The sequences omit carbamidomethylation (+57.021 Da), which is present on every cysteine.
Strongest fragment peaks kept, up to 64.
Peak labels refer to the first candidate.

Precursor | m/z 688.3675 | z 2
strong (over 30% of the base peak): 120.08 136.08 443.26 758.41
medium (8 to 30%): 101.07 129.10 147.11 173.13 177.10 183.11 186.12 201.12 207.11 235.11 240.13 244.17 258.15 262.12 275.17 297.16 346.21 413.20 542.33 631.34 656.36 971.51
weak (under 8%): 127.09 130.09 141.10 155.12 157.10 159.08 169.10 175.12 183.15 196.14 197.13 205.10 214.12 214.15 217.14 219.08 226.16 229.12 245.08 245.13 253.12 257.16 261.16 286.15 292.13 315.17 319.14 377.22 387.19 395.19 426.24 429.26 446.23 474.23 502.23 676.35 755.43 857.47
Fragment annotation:
y1: 147.11
y2: 275.17
y3: 346.21
y4: 443.26
y5: 542.33
y7: 758.41
y8: 857.47
y9: 971.51
b2: 201.12
b3: 258.15
y1-H2O: 129.10
y1-NH3: 130.09
y2-H2O: 257.16
y4-NH3: 426.24
b2-H2O: 183.11
b3-H2O: 240.13
b5-NH3: 502.23
a2: 173.13
int. PA-CO: 141.10
int. PA: 169.10
int. GF-CO: 177.10
int. NV-CO: 186.12
int. VP: 197.13
int. GF: 205.10
int. NV: 214.12
int. FN: 262.12
int. SGF: 292.13
int. PAQ: 297.16
int. NVT: 315.17
int. GFN: 319.14
int. TDVP: 413.20
Imm-Q: 101.07
Imm-F: 120.08
Sequence: LSGFNVTDVPAQK (0.99)
PTMs: none
Molecular formula: C61H98N16O20
Theoretical neutral mass: 1374.7143 Da
Precursor error: +4.4 ppm
Intensity explained: 67%
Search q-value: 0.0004
Source protein: TRAP transporter solute receptor, DctP family (HMPREF9195_02134, A0AA87NP55)
Location: 188-200
Residues the ladder does not order: L1-S2, T7-D8

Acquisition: Sample details: organism: Treponema sp. T19; material: cell pellet. Digestion enzyme: trypsin. The spectra were recorded on Q Exactive.